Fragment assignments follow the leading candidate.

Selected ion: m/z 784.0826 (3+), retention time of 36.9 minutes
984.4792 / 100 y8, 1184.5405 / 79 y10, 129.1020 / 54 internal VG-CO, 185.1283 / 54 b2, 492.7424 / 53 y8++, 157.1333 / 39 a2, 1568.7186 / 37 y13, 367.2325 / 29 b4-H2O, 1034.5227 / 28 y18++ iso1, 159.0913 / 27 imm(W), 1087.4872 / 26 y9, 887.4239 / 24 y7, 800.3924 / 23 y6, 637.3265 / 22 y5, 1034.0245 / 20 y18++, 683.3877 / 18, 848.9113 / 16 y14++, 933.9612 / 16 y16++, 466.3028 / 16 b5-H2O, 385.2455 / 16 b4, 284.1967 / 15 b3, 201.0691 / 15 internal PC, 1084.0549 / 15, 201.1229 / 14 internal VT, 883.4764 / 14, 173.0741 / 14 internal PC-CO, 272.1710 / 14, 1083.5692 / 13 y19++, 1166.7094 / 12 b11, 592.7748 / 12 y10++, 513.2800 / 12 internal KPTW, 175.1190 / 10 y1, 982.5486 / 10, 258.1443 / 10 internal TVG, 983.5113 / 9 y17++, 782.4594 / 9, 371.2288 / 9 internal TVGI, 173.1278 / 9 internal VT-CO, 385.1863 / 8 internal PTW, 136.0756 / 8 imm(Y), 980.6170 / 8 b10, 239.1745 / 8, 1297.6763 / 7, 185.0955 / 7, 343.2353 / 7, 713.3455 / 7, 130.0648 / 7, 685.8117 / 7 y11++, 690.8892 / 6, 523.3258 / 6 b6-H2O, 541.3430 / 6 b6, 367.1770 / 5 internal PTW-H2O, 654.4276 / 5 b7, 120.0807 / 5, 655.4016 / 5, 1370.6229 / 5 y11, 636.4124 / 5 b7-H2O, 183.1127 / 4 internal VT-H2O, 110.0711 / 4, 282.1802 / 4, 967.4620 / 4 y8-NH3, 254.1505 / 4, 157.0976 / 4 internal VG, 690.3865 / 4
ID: ALVTVGIKPTWPCPSYGYIER (prob. 99%)
Mods: none | Molecular formula: C110H168N26O29S | Calculated monoisotopic mass: 2349.2191 Da | Bonds covered: 15 of 20 | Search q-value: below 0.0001 | Protein's organism: Akkermansia muciniphila | Neutral mass: 2349.226 Da

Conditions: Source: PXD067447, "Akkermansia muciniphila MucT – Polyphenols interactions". Material from Akkermansia muciniphila ATCC BAA-835 was analysed. Conditions of this sample: strain: MucT (ATCC BAA-835); material: cells; medium: basal medium; treatment: vehicle control; time: 12 h. Proteolysis was carried out with trypsin. Acquired on Orbitrap Exploris 480 with HCD.